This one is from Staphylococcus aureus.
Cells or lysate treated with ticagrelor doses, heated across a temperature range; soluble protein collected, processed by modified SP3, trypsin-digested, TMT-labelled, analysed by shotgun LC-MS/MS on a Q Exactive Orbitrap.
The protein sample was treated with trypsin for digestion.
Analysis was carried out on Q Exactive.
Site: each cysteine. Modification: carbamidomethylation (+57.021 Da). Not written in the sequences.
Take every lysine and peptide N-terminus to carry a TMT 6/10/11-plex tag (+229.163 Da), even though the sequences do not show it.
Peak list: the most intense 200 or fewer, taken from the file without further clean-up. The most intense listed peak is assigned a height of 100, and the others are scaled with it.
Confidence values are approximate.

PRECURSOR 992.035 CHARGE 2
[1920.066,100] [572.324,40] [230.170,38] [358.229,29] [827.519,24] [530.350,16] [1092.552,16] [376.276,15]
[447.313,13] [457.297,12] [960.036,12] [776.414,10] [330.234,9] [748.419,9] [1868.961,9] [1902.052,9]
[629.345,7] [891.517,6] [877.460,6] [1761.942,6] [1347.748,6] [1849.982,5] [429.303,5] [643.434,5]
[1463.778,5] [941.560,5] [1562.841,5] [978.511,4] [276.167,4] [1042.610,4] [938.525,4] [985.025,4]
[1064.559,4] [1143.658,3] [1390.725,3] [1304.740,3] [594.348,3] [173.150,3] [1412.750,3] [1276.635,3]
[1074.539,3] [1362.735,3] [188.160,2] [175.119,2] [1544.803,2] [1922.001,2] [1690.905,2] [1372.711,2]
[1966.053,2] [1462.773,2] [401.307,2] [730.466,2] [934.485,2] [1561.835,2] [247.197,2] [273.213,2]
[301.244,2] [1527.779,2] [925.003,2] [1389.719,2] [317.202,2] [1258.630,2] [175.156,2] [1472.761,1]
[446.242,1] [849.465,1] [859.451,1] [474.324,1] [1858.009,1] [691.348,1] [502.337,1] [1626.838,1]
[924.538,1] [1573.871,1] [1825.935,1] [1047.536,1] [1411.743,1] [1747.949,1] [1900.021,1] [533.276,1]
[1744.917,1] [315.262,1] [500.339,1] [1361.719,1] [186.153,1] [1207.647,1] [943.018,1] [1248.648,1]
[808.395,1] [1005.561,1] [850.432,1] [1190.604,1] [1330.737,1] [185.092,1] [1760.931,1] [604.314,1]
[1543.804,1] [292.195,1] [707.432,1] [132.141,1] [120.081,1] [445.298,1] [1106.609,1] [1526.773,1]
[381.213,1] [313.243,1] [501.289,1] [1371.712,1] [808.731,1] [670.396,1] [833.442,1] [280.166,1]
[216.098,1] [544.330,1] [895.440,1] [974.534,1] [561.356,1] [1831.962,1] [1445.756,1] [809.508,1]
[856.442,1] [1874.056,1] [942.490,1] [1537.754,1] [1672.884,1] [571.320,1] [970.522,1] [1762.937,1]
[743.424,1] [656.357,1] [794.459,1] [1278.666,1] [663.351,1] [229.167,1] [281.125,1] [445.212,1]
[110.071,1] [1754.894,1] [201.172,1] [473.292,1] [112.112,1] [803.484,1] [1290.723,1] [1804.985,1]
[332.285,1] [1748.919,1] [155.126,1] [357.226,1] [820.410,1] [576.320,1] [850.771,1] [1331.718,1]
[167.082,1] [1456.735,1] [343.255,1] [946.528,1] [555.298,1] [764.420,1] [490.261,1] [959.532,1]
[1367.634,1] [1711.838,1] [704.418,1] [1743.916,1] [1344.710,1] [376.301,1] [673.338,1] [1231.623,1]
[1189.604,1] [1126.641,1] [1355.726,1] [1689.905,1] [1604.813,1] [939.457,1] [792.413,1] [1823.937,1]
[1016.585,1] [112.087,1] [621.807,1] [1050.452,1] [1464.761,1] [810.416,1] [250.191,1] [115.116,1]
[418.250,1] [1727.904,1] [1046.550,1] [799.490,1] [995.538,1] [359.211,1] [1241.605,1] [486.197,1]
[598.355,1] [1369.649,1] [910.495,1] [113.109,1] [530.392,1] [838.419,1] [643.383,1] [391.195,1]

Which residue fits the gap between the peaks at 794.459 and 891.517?
Spacing 97.058 -> proline (P), residue mass 97.053.

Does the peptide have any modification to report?
Reportable modification: yes; oxidation on M12.

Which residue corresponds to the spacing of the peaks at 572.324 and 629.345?
The observed gap, 57.021, agrees with the residue mass of glycine (G), 57.021.

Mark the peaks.
| m/z | ion |
|---|---|
| 120.08 | immonium F |
| 230.17 | tag ion |
| 330.23 | a1 |
| 358.23 | b1 |
| 376.28 | y1 |
| 429.30 | a2 |
| 445.21 | internal PSLM[+15.9949] |
| 447.31 | y2 |
| 457.30 | b2 |
| 530.35 | y3-CH4SO |
| 544.33 | a3 |
| 555.30 | b3-NH3 |
| 572.32 | b3 |
| 594.35 | y3 |
| 629.35 | b4 |
| 643.43 | y4-CH4SO |
| 707.43 | y4 |
| 730.47 | y5-CH4SO |
| 748.42 | a5 |
| 776.41 | b5 |
| 794.46 | y5 |
| 827.52 | y6-CH4SO |
| 849.47 | a6 |
| 859.45 | b6-H2O |
| 877.46 | b6 |
| 891.52 | y6 |
| 941.56 | y7-CH4SO |
| 960.04 | parent-CH4SO(2+) |
| 978.51 | b7 |
| 1005.56 | y7 |
| 1042.61 | y8-CH4SO |
| 1064.56 | a8 |
| 1074.54 | b8-H2O |
| 1092.55 | b8 |
| 1106.61 | y8 |
| 1143.66 | y9-CH4SO |
| 1189.60 | b9 |
| 1207.65 | y9 |
| 1248.65 | a10 |
| 1258.63 | b10-H2O |
| 1276.64 | b10 |
| 1290.72 | y10-CH4SO |
| 1347.75 | y11-CH4SO |
| 1361.72 | a11 |
| 1371.71 | b11-H2O |
| 1389.72 | b11 |
| 1411.74 | y11 |
| 1462.77 | y12-CH4SO |
| 1472.76 | b12-CH4SO |
| 1526.77 | y12 |
| 1543.80 | b13-CH4SO |
| 1561.84 | y13-CH4SO |

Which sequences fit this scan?
- QVDGFTTNPSLM[+15.9949]AK | 99%